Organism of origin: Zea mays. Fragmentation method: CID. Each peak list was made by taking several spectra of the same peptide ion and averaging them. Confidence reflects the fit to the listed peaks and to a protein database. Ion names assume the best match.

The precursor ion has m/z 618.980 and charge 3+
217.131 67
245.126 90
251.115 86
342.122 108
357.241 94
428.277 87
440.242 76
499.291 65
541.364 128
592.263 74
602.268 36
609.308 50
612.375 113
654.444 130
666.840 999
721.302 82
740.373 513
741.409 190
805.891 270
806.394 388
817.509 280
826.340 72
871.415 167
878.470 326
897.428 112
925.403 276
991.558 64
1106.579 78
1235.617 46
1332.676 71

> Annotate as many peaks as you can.
* 499.291 = y4
* 612.375 = y5 +I
* 741.409 = y6 +E
* 878.470 = y7 +H
* 991.558 = y8 +I
* 1106.579 = y9 +D
* 1235.617 = y10 +E
* 1332.676 = y11 +P
* 666.840 = y11^2
* 740.373 = y12^2 +F
* 805.891 = y13^2 +M
* 871.415 = y14^2 +M
* 245.126 = b2 +IM
* 609.308 = y10-H2O^2
* 602.268 = b5-H2O
* 217.131 = a2
* 342.122 = PED internal
* 592.263 = PEDIH internal
* 721.302 = PEDIHE internal
* 806.394 = y13^2 iso1

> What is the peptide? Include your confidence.
IMMFPEDIHEINLPR
How sure: confident, 99%
Competing matches: none

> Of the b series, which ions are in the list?
b2.

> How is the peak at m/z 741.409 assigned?
The peak at m/z 741.409 is y6: the last 6 residues (EINLPR), charge 1+.